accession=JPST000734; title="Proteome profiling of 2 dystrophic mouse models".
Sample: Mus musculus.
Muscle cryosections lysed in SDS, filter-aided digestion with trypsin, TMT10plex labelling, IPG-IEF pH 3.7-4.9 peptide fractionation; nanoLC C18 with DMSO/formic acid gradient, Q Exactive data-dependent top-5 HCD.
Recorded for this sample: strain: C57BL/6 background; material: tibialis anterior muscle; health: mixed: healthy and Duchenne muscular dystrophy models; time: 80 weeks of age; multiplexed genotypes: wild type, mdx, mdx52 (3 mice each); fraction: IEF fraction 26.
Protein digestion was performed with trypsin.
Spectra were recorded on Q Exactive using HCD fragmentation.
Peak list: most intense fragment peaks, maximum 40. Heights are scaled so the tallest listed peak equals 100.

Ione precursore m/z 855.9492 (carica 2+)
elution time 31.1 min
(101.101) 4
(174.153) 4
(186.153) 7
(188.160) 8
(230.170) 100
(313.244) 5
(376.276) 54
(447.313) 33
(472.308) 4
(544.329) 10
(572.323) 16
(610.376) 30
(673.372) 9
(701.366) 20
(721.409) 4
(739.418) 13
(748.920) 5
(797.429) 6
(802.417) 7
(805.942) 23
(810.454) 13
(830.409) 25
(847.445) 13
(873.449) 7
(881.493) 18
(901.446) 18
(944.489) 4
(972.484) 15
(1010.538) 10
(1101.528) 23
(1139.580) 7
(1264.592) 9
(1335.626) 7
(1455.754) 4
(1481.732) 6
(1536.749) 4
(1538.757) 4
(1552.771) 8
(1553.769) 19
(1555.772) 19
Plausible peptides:
1. [TMT6plex]-NK[Succinyl]EEAAEYAK[TMT6plex] | probable
Modified residues: a TMT 6/10/11-plex tag on the N-terminus, succinylation on K2 and a TMT 6/10/11-plex tag on K10; Formula: C69[13C]8H121N15[15N]2O26; Theoretical neutral mass: 1709.8878 Da; Precursor error: -2.3 ppm; Share of listed intensity explained: 78%; Protein: Small ribosomal subunit protein eS6 (Rps6, P62754); Residues: 202-211; Organism: Mus musculus; Observed mass: 1709.884 Da
Explained peaks:
(101.101) 4 none
(174.153) 4 none
(186.153) 7 none
(188.160) 8 none
(230.170) 100 whole tag
(313.244) 5 none
(376.276) 54 y1
(447.313) 33 y2
(472.308) 4 none
(544.329) 10 a2
(572.323) 16 b2
(610.376) 30 y3
(673.372) 9 a3
(701.366) 20 b3
(721.409) 4 y4-H2O
(739.418) 13 y4
(748.920) 5 none
(797.429) 6 none
(802.417) 7 a4
(805.942) 23 none
(810.454) 13 y5
(830.409) 25 b4
(847.445) 13 precursor-NH3(2+)
(873.449) 7 a5
(881.493) 18 y6
(901.446) 18 b5
(944.489) 4 a6
(972.484) 15 b6
(1010.538) 10 y7
(1101.528) 23 b7
(1139.580) 7 y8
(1264.592) 9 b8
(1335.626) 7 b9
(1455.754) 4 none
(1481.732) 6 none
(1536.749) 4 none
(1538.757) 4 none
(1552.771) 8 none
(1553.769) 19 none
(1555.772) 19 none